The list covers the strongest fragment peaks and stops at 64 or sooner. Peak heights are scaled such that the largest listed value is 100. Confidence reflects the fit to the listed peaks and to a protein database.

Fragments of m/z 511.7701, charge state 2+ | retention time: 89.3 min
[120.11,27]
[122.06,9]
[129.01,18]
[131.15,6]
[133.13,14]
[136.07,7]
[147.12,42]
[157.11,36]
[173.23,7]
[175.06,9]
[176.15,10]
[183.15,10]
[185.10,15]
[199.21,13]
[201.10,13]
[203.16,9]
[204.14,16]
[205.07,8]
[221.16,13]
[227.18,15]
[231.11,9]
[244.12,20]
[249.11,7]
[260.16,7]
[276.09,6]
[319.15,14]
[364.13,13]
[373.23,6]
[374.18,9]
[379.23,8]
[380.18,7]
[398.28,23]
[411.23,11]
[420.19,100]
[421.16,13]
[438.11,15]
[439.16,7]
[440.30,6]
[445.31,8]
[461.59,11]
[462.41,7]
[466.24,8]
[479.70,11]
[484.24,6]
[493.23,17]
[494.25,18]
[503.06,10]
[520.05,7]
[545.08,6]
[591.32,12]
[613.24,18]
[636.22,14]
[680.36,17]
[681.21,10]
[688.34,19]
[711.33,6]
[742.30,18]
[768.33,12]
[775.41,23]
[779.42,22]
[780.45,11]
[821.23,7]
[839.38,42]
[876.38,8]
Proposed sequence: DQVC[Carbamidomethyl]FLLK
Probability correct: 0.99
Could also be: none in contention
Elemental formula: C46H75N11O13S | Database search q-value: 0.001 | Protein match: Spatacsin (Spg11, Q3UHA3) | Organism: Mus musculus | Order not shown by the fragments: D1-Q2, C4-F5
Explained peaks: 147.12 [y1] | 260.16 [y2] | 373.23 [y3] | 680.36 [y5] | 779.42 [y6] | 244.12 [b2] | 876.38 [b7] | 129.01 [y1-H2O] | 227.18 [b2-NH3] | 120.11 [immonium F] | 681.21 [y5 isotope] | 780.45 [y6 isotope]

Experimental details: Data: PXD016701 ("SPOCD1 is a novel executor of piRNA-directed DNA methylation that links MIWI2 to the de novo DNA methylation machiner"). This one is from Mus musculus. Recorded for this sample: material: foetal testis; time: embryonic day 16.5; genotype: wild type; treatment: benzonase; extract: anti-HA immunoprecipitation. Cleavage enzyme: trypsin. Instrument = Orbitrap Fusion Lumos; fragmentation = HCD. Low-resolution MS/MS; allow 0.5 m/z on fragment masses.